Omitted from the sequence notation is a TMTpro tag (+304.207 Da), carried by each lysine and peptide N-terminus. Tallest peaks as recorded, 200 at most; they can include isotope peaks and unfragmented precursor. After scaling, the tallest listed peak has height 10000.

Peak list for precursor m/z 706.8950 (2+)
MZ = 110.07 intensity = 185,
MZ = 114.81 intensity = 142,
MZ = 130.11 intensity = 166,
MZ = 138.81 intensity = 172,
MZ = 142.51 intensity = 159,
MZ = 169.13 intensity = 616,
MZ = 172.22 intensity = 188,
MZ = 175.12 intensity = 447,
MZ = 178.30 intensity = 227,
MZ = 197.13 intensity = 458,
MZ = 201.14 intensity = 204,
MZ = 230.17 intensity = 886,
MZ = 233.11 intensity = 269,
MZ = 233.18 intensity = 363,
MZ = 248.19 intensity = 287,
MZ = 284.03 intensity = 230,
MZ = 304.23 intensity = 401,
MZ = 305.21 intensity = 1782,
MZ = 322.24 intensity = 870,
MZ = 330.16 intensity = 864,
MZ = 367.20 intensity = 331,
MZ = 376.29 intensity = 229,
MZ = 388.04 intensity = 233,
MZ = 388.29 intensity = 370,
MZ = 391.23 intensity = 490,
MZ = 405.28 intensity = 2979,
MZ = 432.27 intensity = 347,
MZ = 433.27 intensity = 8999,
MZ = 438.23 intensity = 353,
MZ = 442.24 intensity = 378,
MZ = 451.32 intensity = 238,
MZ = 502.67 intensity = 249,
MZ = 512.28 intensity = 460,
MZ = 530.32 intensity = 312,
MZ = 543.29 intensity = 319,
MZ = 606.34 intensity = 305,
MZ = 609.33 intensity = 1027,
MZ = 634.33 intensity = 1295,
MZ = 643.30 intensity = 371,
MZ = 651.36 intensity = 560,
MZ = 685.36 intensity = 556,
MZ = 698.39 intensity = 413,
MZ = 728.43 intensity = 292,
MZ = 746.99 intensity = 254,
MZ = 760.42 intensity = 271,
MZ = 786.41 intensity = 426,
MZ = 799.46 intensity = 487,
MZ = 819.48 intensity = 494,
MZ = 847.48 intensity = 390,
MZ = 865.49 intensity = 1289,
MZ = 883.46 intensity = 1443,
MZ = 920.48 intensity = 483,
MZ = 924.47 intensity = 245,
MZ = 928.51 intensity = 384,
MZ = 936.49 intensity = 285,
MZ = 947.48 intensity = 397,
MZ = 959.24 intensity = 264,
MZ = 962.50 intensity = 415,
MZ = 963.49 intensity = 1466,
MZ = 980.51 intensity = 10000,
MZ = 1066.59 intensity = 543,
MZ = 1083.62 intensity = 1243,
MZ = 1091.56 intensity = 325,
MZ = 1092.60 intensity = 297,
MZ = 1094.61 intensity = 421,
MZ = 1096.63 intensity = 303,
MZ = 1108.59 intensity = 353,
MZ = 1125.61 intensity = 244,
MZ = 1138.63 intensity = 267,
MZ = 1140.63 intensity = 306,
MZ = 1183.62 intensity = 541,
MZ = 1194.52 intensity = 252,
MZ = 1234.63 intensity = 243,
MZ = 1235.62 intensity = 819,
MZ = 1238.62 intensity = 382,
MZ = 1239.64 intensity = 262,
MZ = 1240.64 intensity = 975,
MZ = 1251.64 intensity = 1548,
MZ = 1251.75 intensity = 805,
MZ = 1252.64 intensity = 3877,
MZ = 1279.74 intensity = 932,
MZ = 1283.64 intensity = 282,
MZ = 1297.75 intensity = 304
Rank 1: QPPTAAGRPVD (secure, 99%)
Mass error: +0.7 ppm
Explained intensity: 57%
Bond coverage: 9 of 10
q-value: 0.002
Protein match: Cytoplasmic dynein 1 light intermediate chain 1 (Dync1li1, Q8R1Q8)
Residues: 386-396
Protein's organism: Mus musculus
Specificity: one end was not made by the enzyme
Order not fixed by the main ion series: G7-R8
Identified fragments: 980.51: y10 | 433.27: b1 | 405.28: a1 | 305.21: cleaved tag | 963.49: y10-NH3 | 883.46: y9 | 1083.62: b8 | 1279.74: b10 | 330.16: y3 | 1251.75: a10 | 169.13: internal PV-CO | 685.36: y7 | 1066.59: b8-NH3 | 799.46: b5 | 197.13: internal PV | 786.41: y8 | 962.50: y10-H2O | 698.39: p-NH3(2+) | 442.24: y9(2+) | 438.23: internal PPTAA | 367.20: internal PPTA | 543.29: y5 | 530.32: b2 | 728.43: b4 | 233.11: y2

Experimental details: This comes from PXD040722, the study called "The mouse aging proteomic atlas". Origin (species): Mus musculus. Recorded for this sample: strain: C57BL/6J; genotype: wild type; mixed in run: ages 6, 15, 24 and 30 months. The peptides result from digestion with trypsin. The peptides were measured on Orbitrap Fusion Lumos.